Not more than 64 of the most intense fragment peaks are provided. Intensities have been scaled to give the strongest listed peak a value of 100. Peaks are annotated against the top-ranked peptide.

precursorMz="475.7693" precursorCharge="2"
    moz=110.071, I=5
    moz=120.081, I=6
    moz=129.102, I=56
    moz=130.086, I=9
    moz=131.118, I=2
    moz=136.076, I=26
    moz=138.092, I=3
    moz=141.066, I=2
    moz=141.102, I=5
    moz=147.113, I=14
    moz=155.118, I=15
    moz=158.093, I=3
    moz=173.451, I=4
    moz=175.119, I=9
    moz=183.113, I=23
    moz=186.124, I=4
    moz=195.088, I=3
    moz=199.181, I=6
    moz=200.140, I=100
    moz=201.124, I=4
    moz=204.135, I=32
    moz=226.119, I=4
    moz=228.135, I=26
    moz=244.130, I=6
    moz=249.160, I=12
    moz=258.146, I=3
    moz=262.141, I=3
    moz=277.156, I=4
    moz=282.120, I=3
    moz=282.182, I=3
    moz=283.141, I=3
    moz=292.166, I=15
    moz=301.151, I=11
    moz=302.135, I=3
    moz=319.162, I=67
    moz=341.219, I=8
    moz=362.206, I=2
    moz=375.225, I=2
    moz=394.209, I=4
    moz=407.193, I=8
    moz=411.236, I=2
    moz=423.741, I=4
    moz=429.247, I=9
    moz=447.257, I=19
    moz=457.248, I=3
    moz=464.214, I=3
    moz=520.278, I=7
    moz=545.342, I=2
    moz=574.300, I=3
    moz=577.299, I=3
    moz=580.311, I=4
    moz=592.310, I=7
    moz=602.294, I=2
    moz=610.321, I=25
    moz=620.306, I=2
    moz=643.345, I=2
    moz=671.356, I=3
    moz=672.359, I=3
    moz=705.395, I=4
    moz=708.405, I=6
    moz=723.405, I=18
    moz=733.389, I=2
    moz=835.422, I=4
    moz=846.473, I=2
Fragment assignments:
mz,ion
147.113,y(1) +K
204.135,y(2) +G
319.162,y(3) +N[Deamidated]
447.257,y(4) +K
610.321,y(5) +Y
723.405,y(6) +I
362.206,y(6)(2+)
228.135,b(2) +NL
341.219,b(3) +I
129.102,y(1)-H2O
130.086,y(1)-NH3
186.124,y(2)-H2O
301.151,y(3)-H2O
302.135,y(3)-NH3
429.247,y(4)-H2O
200.140,a(2)
244.130,internal KN[Deamidated]
249.160,internal IY-CO
277.156,internal IY
292.166,internal YK
407.193,internal YKN[Deamidated]
464.214,internal YKN[Deamidated]G
520.278,internal IYKN[Deamidated]
136.076,imm Y
What it could be:
1. NLIYKN[Deamidated]GK	high, 99%
Mods: deamidation on N6
Elemental formula: C43H71N11O13
Bonds covered: 6 of 7
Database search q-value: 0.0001
Source protein: phosphoribosylglycinamide formyltransferase 1 (purN, D5RFG8)
Order not shown by the fragments: N1-L2

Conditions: Taxonomy: Fusobacterium nucleatum subsp. nucleatum ATCC 23726. Peptides were generated by digestion with trypsin. These are HCD spectra acquired on Orbitrap Fusion.